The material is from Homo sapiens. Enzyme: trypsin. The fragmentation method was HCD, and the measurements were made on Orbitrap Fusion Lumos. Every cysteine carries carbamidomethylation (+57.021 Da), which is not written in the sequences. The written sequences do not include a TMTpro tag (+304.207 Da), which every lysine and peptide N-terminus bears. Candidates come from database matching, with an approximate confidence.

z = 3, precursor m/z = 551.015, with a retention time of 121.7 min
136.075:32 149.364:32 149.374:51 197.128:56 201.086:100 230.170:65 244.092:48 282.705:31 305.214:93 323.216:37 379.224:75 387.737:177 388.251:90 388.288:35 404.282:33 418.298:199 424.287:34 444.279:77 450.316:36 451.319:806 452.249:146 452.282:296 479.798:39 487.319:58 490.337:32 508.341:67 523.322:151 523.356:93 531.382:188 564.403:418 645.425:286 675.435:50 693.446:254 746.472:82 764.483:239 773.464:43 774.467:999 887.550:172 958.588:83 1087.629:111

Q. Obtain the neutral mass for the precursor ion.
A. 1650.023 Da. Working: subtract the proton mass 1.00728 from the m/z, then multiply by 3.

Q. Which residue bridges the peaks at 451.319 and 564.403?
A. Taking the difference yields 113.084, in agreement with leucine or isoleucine (L/I), residue mass 113.084.

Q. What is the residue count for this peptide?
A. Residues: 9.

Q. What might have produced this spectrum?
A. ILNELAELK (confidence 0.99)

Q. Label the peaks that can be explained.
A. int(AE) 201.086, int(NE) 244.092, y2++ 282.705, intact tag 305.214, b1 418.298, y1 451.319, b2 531.382, y2 564.403, b3 645.425, y3-H2O 675.435, y3 693.446, y4-H2O 746.472, y4 764.483, b4 774.467, b5 887.550, b6 958.588, b7 1087.629

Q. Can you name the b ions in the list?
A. b1, b2, b3, b4, b5, b6 and b7.

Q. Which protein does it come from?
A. Protein diaphanous homolog 2 (DIAPH2, O60879), residues 760 to 768.